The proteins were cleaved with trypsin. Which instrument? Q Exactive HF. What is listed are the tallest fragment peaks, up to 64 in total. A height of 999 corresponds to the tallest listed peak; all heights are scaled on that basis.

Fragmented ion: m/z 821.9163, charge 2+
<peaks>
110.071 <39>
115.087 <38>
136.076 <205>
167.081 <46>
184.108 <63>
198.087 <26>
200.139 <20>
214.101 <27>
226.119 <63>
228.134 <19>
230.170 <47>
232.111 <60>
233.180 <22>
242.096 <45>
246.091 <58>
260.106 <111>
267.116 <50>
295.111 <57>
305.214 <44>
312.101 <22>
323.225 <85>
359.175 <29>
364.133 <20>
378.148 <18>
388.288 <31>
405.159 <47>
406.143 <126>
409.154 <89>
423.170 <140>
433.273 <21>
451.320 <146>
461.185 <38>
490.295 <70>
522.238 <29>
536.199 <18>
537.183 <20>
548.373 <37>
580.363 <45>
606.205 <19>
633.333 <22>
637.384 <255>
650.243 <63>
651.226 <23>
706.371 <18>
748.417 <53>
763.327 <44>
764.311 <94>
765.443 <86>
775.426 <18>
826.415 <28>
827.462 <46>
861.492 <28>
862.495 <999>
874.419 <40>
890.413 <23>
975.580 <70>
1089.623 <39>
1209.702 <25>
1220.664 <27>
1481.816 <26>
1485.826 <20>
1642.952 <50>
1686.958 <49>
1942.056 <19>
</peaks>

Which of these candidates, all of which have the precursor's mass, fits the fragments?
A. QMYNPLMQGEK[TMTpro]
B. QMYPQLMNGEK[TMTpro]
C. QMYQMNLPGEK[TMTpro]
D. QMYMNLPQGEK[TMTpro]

The answer is D. Match counts for b and y ions: 7 for A, 6 for B, 6 for C and 10 for D.

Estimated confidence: near certain, 99%
Peak identities:
136.08: Y immonium
200.14: internal NL-28
226.12: internal PQ
228.13: internal NL
232.11: a2
242.10: b2-18
246.09: internal MN
260.11: b2
267.12: internal MY-28
295.11: internal MY
305.21: tag ion
359.18: internal MNL
405.16: b3-18
406.14: b3-17
409.15: internal YMN
423.17: b3
451.32: y1
522.24: internal YMNL
536.20: b4-18
537.18: b4-17
580.36: y2
637.38: y3
650.24: b5-18
651.23: b5-17
748.42: y4-17
763.33: b6-18
764.31: b6-17
765.44: y4
862.50: y5
975.58: y6
1089.62: y7
1220.66: y8